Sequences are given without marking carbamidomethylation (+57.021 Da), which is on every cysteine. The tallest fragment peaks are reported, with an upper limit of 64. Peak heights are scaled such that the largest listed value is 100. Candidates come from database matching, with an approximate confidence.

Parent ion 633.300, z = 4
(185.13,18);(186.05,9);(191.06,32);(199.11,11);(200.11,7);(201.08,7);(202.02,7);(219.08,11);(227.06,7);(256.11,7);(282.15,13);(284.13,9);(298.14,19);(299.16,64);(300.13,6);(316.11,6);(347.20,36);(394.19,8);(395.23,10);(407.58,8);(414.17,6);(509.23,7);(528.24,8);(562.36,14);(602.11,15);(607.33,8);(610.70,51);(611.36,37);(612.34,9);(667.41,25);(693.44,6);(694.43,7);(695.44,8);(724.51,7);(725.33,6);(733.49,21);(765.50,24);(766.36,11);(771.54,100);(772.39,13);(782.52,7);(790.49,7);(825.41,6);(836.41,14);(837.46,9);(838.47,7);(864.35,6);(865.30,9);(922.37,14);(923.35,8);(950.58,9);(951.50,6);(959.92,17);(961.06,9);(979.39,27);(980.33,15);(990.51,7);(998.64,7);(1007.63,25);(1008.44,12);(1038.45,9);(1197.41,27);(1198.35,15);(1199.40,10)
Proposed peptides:
1. SMNLR(+10)PEEDDIPWEDLR(+10)DNR(+10) (prob. 0.99)
Modifications: a heavy SILAC label on R5, a heavy SILAC label on R17 and a heavy SILAC label on R20 | Intensity explained: 51% | Backbone bonds with an ion: 10 of 19 | Organism: Homo sapiens | Precursor neutral mass: 2529.171 Da | Residues whose order the peaks leave open: S1-M2, L4-R5, P6-E8, P12-D15, L16-R17
Marked peaks:
(185.13,18) "y1";(186.05,9) "?";(191.06,32) "a2";(199.11,11) "?";(200.11,7) "?";(201.08,7) "b2-H2O";(202.02,7) "?";(219.08,11) "b2";(227.06,7) "?";(256.11,7) "?";(282.15,13) "y2-NH3";(284.13,9) "?";(298.14,19) "?";(299.16,64) "y2";(300.13,6) "?";(316.11,6) "b3-NH3";(347.20,36) "y5++";(394.19,8) "?";(395.23,10) "?";(407.58,8) "?";(414.17,6) "y3";(509.23,7) "?";(528.24,8) "?";(562.36,14) "y8++ or y4-H2O";(602.11,15) "?";(607.33,8) "?";(610.70,51) "y9++";(611.36,37) "?";(612.34,9) "?";(667.41,25) "y10++";(693.44,6) "y5";(694.43,7) "?";(695.44,8) "b12-H2O++";(724.51,7) "?";(725.33,6) "?";(733.49,21) "y17+++";(765.50,24) "?";(766.36,11) "?";(771.54,100) "y18+++";(772.39,13) "?";(782.52,7) "y12++";(790.49,7) "y6-H2O";(825.41,6) "?";(836.41,14) "?";(837.46,9) "?";(838.47,7) "?";(864.35,6) "?";(865.30,9) "?";(922.37,14) "?";(923.35,8) "?";(950.58,9) "?";(951.50,6) "?";(959.92,17) "y15++";(961.06,9) "?";(979.39,27) "?";(980.33,15) "?";(990.51,7) "?";(998.64,7) "?";(1007.63,25) "?";(1008.44,12) "?";(1038.45,9) "?";(1197.41,27) "b10";(1198.35,15) "b10 M+1";(1199.40,10) "?"

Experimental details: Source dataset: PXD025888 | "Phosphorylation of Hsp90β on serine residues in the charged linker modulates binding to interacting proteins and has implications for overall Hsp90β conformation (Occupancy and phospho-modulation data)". Sample origin: Homo sapiens. Which instrument? Orbitrap Fusion. Expect fragment mass errors of up to 0.5 m/z.